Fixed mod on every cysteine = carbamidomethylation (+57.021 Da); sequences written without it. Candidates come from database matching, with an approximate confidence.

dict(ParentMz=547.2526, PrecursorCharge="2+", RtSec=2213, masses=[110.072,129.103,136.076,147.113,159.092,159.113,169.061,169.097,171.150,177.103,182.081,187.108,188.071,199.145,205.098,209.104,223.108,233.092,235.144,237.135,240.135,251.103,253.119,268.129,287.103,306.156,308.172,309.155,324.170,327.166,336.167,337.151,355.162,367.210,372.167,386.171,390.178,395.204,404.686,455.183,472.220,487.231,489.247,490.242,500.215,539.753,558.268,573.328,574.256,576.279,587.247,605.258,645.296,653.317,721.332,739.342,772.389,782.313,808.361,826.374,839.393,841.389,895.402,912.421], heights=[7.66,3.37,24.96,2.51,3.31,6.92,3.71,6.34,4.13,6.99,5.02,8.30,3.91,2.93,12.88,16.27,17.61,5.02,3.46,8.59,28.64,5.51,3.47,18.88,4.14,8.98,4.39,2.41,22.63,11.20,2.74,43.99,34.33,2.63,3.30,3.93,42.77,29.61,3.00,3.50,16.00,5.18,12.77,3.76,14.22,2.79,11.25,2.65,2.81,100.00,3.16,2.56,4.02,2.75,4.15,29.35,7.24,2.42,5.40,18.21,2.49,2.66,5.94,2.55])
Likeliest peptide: [Gln->pyro-Glu]-QGVSYSVHAY
ID confidence: 0.99
Modified residues: cyclisation to pyroglutamate on the N-terminus; Calculated monoisotopic mass: 1092.4876 Da; Error: +2.8 ppm; Matched intensity: 81%; Cleavages seen: 8 of 9; Source protein: Mitotic interactor and substrate of PLK1 (MISP, Q8IVT2); Protein's organism: Homo sapiens; Order not shown by the fragments: Q1-G2
Matched peaks: 110.07 H immonium | 136.08 Y immonium | 159.11 int VS-CO | 169.06 b2+ | 169.10 int VS-H2O | 182.08 y1+ | 187.11 int VS | 209.10 int HA | 237.14 int VH | 240.14 a3+ | 251.10 b3-NH3+ | 253.12 y2+ | 268.13 b3+ | 306.16 int SVH-H2O | 308.17 int VHA | 324.17 int SVH | 327.17 a4+ | 337.15 b4-H2O+ | 355.16 b4+ | 372.17 y3-H2O+ | 390.18 y3+ | 395.20 int SVHA | 404.69 y7-H2O++ | 487.23 int YSVH | 489.25 y4+ | 500.22 b5-H2O+ | 558.27 y5-H2O+ | 576.28 y5+ | 587.25 b6-H2O+ | 605.26 b6+ | 721.33 y6-H2O+ | 739.34 y6+ | 808.36 y7-H2O+ | 826.37 y7+ | 841.39 b8+ | 895.40 b9-NH3+ | 912.42 b9+

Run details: Organism: Homo sapiens. The spectra were recorded with HCD fragmentation.